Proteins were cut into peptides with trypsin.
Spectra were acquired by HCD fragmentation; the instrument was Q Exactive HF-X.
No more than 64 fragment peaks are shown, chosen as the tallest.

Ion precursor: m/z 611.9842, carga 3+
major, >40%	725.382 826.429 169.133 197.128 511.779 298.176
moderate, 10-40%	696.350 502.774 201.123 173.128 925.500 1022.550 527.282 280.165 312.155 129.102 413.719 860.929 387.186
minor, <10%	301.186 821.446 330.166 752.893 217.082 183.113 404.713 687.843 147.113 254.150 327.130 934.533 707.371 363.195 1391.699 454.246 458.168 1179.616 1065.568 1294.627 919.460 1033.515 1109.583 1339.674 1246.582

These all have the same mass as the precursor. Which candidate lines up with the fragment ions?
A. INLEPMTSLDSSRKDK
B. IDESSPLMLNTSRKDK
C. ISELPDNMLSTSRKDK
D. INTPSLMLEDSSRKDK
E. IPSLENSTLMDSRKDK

Option C, ISELPDNMLSTSRKDK.

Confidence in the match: 0.99
Fragment matches: {"129.10": "y(1)-H2O", "147.11": "y(1)", "173.13": "a(2)", "183.11": "b(2)-H2O", "201.12": "b(2)", "312.16": "b(3)-H2O", "327.13": "int PDN", "330.17": "b(3)", "458.17": "int PDNM", "687.84": "y(12)-NH3(2+)", "696.35": "y(12)(2+)", "752.89": "y(13)(2+)", "821.45": "y(7)", "860.93": "y(15)(2+)", "934.53": "y(8)", "1065.57": "y(9)", "1179.62": "y(10)", "1391.70": "y(12)"}
Probable second peptide in the scan: LSPVTPTPEGPK/2 at m/z 611.84, with b(3) 298.18, y(3) 301.19, y(5) 527.28, y(7) 725.38, y(8) 826.43, y(9) 925.50, y(10) 1022.55, y(11) 1109.58